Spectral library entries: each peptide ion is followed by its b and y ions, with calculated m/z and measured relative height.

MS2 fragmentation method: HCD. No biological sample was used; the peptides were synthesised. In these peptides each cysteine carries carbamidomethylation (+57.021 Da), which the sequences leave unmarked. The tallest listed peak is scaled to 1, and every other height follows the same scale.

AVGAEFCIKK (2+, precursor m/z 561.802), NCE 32
147.113 / 0.08 [y1]
171.113 / 0.30 [b2]
228.134 / 0.17 [b3]
275.208 / 0.11 [y2]
299.171 / 0.03 [b4]
388.292 / 0.05 [y3]
412.720 / 0.03 [y6 2+]
428.214 / 0.01 [b5]
448.239 / 0.06 [y7 2+]
476.750 / 0.39 [y8 2+]
526.284 / 0.14 [y9 2+]
548.323 / 0.09 [y4]
695.391 / 0.19 [y5]
824.433 / 0.20 [y6]
895.471 / 0.09 [y7]
952.492 / 1.00 [y8]
1051.560 / 0.01 [y9]

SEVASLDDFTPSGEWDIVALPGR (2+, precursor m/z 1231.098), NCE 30
175.119 / 0.07 [y1]
217.082 / 0.13 [b2]
232.140 / 0.02 [y2]
316.150 / 0.18 [b3]
329.193 / 1.00 [y3]
387.187 / 0.10 [b4]
442.277 / 0.21 [y4]
474.219 / 0.05 [b5]
513.314 / 0.26 [y5]
587.304 / 0.02 [b6]
612.383 / 0.16 [y6]
698.865 / 0.03 [y13 2+]
702.330 / 0.02 [b7]
725.467 / 0.14 [y7]
817.357 / 0.04 [b8]
840.494 / 0.05 [y8]
964.426 / 0.02 [b9]
1026.573 / 0.08 [y9]
1065.474 / 0.03 [b10]
1155.616 / 0.02 [y10]
1212.637 / 0.05 [y11]
1299.669 / 0.04 [y12]
1396.722 / 0.68 [y13]
1497.770 / 0.15 [y14]
1644.838 / 0.05 [y15]
1759.865 / 0.02 [y16]
1874.892 / 0.03 [y17]

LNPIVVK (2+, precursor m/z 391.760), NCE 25
147.113 / 0.04 [y1]
228.134 / 0.30 [b2]
246.181 / 0.07 [y2]
278.197 / 0.22 [y5 2+]
325.187 / 0.01 [b3]
335.218 / 0.01 [y6 2+]
345.250 / 0.11 [y3]
458.334 / 0.04 [y4]
555.386 / 1.00 [y5]
669.429 / 0.13 [y6]

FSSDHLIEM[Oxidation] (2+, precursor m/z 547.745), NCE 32
166.053 / 1.00 [y1]
235.108 / 0.22 [b2]
295.096 / 0.24 [y2]
344.158 / 0.01 [b6 2+]
408.180 / 0.05 [y3]
437.167 / 0.02 [b4]
465.222 / 0.01 [b8 2+]
521.264 / 0.04 [y4]
574.226 / 0.32 [b5]
658.323 / 0.06 [y5]
687.310 / 0.72 [b6]
800.394 / 0.31 [b7]
860.382 / 0.19 [y7]
929.436 / 0.28 [b8]
947.414 / 0.24 [y8]

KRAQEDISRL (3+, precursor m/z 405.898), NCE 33
132.102 / 0.01 [y1]
178.624 / 0.04 [b3 2+]
244.663 / 0.02 [y4 2+]
288.203 / 0.11 [y2]
307.174 / 0.03 [b5 2+]
356.240 / 0.05 [b3]
364.688 / 0.09 [b6 2+]
375.235 / 1.00 [y3]
484.299 / 0.10 [b4]
488.319 / 0.47 [y4]
544.296 / 0.13 [y9 2+]
603.346 / 0.38 [y5]
613.342 / 0.07 [b5]
728.369 / 0.12 [b6]
732.389 / 0.14 [y6]

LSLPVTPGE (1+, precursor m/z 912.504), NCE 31
201.123 / 0.07 [b2]
205.082 / 0.05 [y2]
302.135 / 1.00 [y3]
314.207 / 0.04 [b3]
403.182 / 0.62 [y4]
411.260 / 0.24 [b4]
510.329 / 0.05 [b5]
599.304 / 0.49 [y6]
611.376 / 0.07 [b6]
712.388 / 0.09 [y7]

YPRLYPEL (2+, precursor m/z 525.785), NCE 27
132.102 / 0.23 [y1]
261.145 / 0.01 [y2]
347.190 / 0.08 [b5 2+]
358.197 / 0.32 [y3]
395.716 / 0.22 [b6 2+]
417.224 / 0.03 [b3]
444.253 / 0.01 [y7 2+]
460.237 / 0.16 [b7 2+]
521.261 / 0.02 [y4]
530.309 / 0.12 [b4]
693.372 / 1.00 [b5]
790.425 / 0.04 [b6]
887.499 / 0.10 [y7]
919.467 / 0.53 [b7]

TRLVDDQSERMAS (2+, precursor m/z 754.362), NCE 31
585.336 / 1.00 [b5]
600.802 / 0.25 [b10 2+]
700.362 / 1.00 [b6]
701.841 / 0.25 [b12 2+]
808.362 / 1.00 [y7]
923.389 / 0.75 [y8]

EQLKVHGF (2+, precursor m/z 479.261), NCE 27
166.086 / 0.23 [y1]
223.108 / 0.73 [y2]
258.108 / 0.54 [b2]
350.711 / 0.19 [y6 2+]
360.167 / 0.69 [y3]
368.211 / 0.12 [b6 2+]
371.193 / 0.08 [b3]
396.722 / 0.62 [b7 2+]
414.740 / 0.15 [y7 2+]
459.235 / 0.46 [y4]
587.330 / 0.73 [y5]
598.356 / 0.08 [b5]
700.414 / 1.00 [y6]
735.415 / 0.19 [b6]
792.436 / 0.08 [b7]

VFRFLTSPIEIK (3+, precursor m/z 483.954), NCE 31
147.113 / 0.22 [y1]
247.144 / 0.02 [b2]
260.197 / 0.35 [y2]
275.660 / 0.02 [b4 2+]
300.192 / 0.69 [y5 2+]
332.202 / 0.03 [b5 2+]
343.708 / 0.10 [y6 2+]
382.726 / 0.06 [b6 2+]
389.239 / 0.15 [y3]
394.232 / 0.02 [y7 2+]
403.245 / 0.15 [b3]
426.242 / 0.03 [b7 2+]
474.769 / 0.03 [b8 2+]
502.324 / 0.25 [y4]
550.314 / 0.13 [b4]
599.376 / 1.00 [y5]
602.358 / 0.15 [y10 2+]
652.374 / 0.03 [b11 2+]
663.398 / 0.32 [b5]
675.893 / 0.49 [y11 2+]
686.408 / 0.40 [y6]
764.445 / 0.15 [b6]
787.456 / 0.18 [y7]
851.477 / 0.20 [b7]